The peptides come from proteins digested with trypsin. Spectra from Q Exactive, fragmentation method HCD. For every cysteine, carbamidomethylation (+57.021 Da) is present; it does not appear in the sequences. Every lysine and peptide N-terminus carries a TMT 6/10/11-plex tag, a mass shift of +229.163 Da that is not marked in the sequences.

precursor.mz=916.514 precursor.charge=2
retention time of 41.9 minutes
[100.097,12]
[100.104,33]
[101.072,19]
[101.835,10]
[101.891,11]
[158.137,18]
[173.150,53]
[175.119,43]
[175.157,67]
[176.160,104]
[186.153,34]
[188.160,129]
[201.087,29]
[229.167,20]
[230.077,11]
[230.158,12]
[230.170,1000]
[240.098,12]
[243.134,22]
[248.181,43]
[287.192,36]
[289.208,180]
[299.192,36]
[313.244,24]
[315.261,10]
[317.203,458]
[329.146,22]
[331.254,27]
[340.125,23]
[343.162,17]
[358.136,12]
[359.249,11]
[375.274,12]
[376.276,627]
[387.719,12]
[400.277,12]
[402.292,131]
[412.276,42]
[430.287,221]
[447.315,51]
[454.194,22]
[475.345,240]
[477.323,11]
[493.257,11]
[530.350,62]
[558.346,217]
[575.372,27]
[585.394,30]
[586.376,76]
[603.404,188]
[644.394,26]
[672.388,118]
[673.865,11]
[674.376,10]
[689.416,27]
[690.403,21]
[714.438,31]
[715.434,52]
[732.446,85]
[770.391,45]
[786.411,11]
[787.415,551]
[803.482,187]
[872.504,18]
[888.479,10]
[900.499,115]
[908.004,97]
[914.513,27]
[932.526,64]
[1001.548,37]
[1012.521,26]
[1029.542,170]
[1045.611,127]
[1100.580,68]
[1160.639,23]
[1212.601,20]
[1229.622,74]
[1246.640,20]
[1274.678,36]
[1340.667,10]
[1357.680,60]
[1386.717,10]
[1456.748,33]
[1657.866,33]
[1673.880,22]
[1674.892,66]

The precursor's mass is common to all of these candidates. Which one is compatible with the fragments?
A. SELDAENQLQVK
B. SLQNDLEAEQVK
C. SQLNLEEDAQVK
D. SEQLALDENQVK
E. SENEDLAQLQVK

The answer is B, SLQNDLEAEQVK. The b and y ion matches total 7 for A, 20 for B, 12 for C, 7 for D and 7 for E.

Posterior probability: 99%
Peak assignments: 101.072 imm(Q), 201.087 internal EA, 230.077 internal ND, 230.170 intact tag, 243.134 internal LE, 289.208 a1, 317.203 b1, 329.146 internal AEQ, 343.162 internal NDL, 358.136 internal QND, 359.249 y1-NH3, 376.276 y1, 402.292 a2, 412.276 b2-H2O, 430.287 b2, 475.345 y2, 530.350 a3, 558.346 b3, 585.394 y3-H2O, 586.376 y3-NH3, 603.404 y3, 644.394 a4, 672.388 b4, 714.438 y4-H2O, 732.446 y4, 770.391 b5-NH3, 787.415 b5, 803.482 y5, 872.504 a6, 900.499 b6, 908.004 p-NH3^2, 914.513 y6-H2O, 932.526 y6, 1001.548 a7, 1012.521 b7-NH3, 1029.542 b7, 1045.611 y7, 1100.580 b8, 1160.639 y8, 1212.601 b9-NH3, 1229.622 b9, 1274.678 y9, 1357.680 b10, 1456.748 b11